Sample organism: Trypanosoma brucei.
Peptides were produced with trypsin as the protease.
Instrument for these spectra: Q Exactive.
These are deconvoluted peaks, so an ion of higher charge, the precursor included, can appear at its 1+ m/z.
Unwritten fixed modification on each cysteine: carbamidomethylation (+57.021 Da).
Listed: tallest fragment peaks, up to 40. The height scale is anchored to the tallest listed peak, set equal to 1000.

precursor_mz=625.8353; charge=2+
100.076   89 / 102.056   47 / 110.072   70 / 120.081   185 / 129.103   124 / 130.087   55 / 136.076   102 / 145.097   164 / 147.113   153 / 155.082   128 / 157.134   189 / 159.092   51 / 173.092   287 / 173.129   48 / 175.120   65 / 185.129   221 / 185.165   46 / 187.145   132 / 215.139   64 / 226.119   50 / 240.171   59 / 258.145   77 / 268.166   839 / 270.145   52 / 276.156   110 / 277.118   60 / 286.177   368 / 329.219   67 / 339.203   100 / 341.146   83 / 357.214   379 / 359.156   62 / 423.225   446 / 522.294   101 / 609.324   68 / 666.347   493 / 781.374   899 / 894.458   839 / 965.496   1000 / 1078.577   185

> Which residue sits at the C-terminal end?
K, that is, lysine.

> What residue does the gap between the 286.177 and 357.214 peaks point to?
Measured gap 71.037 versus residue mass 71.037: a match to alanine (A).

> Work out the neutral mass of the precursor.
1249.656 Da, obtained as 2 × (m/z − 1.00728).

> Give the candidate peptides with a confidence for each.
ATIAIDGSVFEK
Confidence: firm, 99%

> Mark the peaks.
147.113: y1 | 276.156: y2 | 423.225: y3 | 522.294: y4 | 609.324: y5 | 666.347: y6 | 781.374: y7 | 894.458: y8 | 965.496: y9 | 1078.577: y10 | 173.092: b2 | 286.177: b3 | 357.214: b4 | 129.103: y1-H2O | 130.087: y1-NH3 | 258.145: y2-H2O | 155.082: b2-H2O | 268.166: b3-H2O | 339.203: b4-H2O | 145.097: a2 | 329.219: a4 | 157.134: IA-CO internal | 185.129: IA internal | 187.145: TI-CO internal | 215.139: TI internal | 277.118: FE internal | 359.156: DGSV internal | 102.056: imm E | 120.081: imm F

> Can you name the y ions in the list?
y1, y2, y3, y4, y5, y6, y7, y8, y9 and y10.